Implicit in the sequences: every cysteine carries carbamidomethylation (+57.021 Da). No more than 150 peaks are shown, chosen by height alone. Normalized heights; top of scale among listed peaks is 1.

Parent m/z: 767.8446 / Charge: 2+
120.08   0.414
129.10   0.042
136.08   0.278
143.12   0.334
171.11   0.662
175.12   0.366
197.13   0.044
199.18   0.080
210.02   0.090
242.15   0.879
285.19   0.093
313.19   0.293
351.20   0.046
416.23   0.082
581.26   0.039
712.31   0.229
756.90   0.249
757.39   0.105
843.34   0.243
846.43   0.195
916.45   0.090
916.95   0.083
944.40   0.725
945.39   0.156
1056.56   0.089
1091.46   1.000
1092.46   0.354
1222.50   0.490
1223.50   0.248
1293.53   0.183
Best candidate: GLAAMFTMMNYER
Certainty: firm
Other contenders: -
Chemical formula: C66H103N17O19S3
Monoisotopic mass: 1533.6778 Da
Matched intensity: 83%
Cleavages seen: 9 of 12
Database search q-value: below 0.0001
Protein: 3-methylmercaptopropionyl-CoA dehydrogenase (PP_0370, Q88QW4)
Order taken from the database: G1-L2, N10-E12
Annotation:
m/z 175.12: y1 +R
m/z 581.26: y4 +NYE
m/z 712.31: y5 +M
m/z 843.34: y6 +M
m/z 944.40: y7 +T
m/z 1091.46: y8 +F
m/z 1222.50: y9 +M
m/z 171.11: b2 +GL
m/z 242.15: b3 +A
m/z 313.19: b4 +A
m/z 143.12: a2
m/z 285.19: a4
m/z 120.08: imm. F
m/z 136.08: imm. Y
m/z 945.39: y7 13C
m/z 1092.46: y8 13C
m/z 1223.50: y9 13C

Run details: In terms of species, the sample is from Pseudomonas putida KT2440. Sample conditions: strain: PaW85 (KT2440 isogenic); material: whole cells; genotype: truA deletion; medium: M9 glucose + casamino acids; time: mid-log phase. Proteins were subjected to digestion with trypsin. Recorded on LTQ Orbitrap XL.